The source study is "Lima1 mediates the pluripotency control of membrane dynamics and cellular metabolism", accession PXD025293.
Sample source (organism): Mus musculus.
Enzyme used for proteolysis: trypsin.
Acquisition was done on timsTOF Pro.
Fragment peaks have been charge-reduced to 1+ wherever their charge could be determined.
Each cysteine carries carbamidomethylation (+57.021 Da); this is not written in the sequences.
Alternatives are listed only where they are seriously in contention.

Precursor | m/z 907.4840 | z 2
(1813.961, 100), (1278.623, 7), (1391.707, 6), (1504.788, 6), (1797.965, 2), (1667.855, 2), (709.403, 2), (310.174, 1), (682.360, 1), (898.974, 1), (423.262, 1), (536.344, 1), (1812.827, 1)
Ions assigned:
  310.174 y2+
  423.262 y3+
  536.344 y4+
  709.403 b5+
  898.974 precursor-NH3++
  1278.623 b10+
  1391.707 b11+
  1504.788 b12+
  1667.855 b13+
  1813.961 precursor+
Candidates:
1) YLLYRPGHYDILYK [90%]
PTMs: none; Calculated monoisotopic mass: 1812.9563 Da; Precursor mass error: -1.6 ppm; Share of listed intensity explained: 97%; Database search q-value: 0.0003; Source protein: Ubiquitin thioesterase OTUB1 (Otub1, Q7TQI3); Species: Mus musculus; Measured neutral mass: 1812.953 Da